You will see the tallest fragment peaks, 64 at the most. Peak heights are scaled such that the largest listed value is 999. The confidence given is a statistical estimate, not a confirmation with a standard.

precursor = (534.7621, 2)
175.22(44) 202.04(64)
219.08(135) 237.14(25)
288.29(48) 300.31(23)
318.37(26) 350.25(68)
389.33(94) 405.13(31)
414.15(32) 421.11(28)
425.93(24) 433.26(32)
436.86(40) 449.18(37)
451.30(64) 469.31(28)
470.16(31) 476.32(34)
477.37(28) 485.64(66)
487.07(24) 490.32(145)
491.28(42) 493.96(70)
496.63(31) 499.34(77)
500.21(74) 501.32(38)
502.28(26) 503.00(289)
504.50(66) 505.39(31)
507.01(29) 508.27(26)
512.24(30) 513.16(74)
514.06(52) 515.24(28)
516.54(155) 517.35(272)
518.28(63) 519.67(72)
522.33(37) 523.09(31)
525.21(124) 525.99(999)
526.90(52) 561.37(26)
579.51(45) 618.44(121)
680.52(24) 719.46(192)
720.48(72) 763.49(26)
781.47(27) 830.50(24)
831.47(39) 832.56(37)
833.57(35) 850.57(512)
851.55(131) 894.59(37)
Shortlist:
1. AM[Oxidation]MTQTTLR: confident
Mods: oxidation on M2
Intensity explained: 53%
Backbone bonds with an ion: 7 of 8
Measured neutral mass: 1067.510 Da
Residues whose order the peaks leave open: A1-M2
Explained peaks:
* 175.22 = y(1)
* 219.08 = b(2)
* 288.29 = y(2)
* 350.25 = b(3)
* 389.33 = y(3)
* 433.26 = b(4)-H2O
* 451.30 = b(4)
* 490.32 = y(4)
* 491.28 = y(4) isotope
* 525.99 = prec-H2O 2+
* 561.37 = b(5)-H2O
* 618.44 = y(5)
* 719.46 = y(6)
* 720.48 = y(6) isotope
* 781.47 = b(7)
* 850.57 = y(7)
* 851.55 = y(7) isotope
* 894.59 = b(8)

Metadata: Proteolytic enzyme: trypsin. MS2 resolution: low (0.5 m/z tolerance).